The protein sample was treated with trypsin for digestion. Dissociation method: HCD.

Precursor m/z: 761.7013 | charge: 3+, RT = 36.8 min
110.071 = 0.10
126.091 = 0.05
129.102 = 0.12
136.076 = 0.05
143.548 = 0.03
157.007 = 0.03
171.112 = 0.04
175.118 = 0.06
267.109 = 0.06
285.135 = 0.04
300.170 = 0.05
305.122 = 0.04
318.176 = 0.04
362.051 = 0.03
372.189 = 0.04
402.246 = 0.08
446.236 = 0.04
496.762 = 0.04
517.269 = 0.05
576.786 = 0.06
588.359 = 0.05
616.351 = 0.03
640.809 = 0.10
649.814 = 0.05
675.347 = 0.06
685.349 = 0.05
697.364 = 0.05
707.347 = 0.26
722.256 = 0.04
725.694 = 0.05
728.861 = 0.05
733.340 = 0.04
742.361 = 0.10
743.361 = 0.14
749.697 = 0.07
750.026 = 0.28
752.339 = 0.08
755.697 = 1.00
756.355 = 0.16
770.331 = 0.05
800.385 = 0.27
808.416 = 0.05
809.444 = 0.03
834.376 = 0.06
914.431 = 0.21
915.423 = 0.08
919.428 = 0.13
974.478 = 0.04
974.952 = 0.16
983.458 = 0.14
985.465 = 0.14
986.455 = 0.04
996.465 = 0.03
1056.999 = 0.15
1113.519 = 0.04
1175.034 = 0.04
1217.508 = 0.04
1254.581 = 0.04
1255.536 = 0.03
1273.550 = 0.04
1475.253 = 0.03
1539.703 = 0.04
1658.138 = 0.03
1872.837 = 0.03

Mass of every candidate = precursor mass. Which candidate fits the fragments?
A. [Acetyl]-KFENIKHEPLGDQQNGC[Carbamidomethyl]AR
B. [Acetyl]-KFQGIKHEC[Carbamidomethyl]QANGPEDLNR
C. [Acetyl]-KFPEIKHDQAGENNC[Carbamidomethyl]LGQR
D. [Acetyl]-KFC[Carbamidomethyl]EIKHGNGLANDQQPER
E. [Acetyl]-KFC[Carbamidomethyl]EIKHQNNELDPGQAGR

(B)
How many b and y ions match? 5 for A, 21 for B, 5 for C, 6 for D and 6 for E.

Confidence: confident, 99%
Annotated peaks:
  175.118 y1+
  402.246 y3+
  517.269 y4+
  743.361 y6+
  372.189 y6++
  800.385 y7+
  914.431 y8+
  985.465 y9+
  1113.519 y10+
  1273.550 y11+
  770.331 y13++
  834.376 y14++
  919.428 y16++
  983.458 y17++
  1056.999 y18++
  171.112 b1+
  318.176 b2+
  446.236 b3+
  616.351 b5+
  649.814 b10++
  742.361 b12++
  1255.536 y11-H2O+
  974.952 y17-NH3++
  300.170 b2-H2O+
  496.762 b8-H2O++
  576.786 b9-H2O++
  640.809 b10-H2O++
  733.340 b12-H2O++
  755.697 p-H2O+++
  267.109 HE internal
  110.071 imm. H